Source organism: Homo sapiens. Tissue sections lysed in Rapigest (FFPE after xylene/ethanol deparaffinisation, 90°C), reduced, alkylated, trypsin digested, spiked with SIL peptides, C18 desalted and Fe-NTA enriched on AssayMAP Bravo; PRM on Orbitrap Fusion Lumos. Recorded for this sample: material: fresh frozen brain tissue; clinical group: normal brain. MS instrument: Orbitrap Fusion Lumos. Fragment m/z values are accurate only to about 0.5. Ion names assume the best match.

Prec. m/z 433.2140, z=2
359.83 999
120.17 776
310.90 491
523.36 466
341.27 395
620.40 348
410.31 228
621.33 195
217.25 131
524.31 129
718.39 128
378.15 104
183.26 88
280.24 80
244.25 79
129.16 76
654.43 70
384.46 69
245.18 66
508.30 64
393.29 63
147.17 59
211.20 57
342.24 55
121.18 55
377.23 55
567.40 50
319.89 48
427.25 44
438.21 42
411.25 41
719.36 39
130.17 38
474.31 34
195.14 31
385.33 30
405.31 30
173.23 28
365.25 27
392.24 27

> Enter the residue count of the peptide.
Length: 7 residues.

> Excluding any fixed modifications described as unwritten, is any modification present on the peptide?
Yes. The peptide carries the following: phosphorylation on S1.

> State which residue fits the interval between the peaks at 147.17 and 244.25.
Here the gap is 97.08, a match for proline (P) with its residue mass of 97.05.

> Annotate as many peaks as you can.
120.17	immonium F
341.27	y3
378.15	b3
183.26	b2-98
280.24	b3-98
244.25	y2
129.16	y1-18
147.17	y1
567.40	y5-18
427.25	b4-98

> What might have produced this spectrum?
S(+79.97)IPFPPK
Confidence in the match: almost certain

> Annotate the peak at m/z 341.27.
What appears at m/z 341.27 is y3, namely the last 3 residues (PPK), charge 1+.

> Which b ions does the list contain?
b3.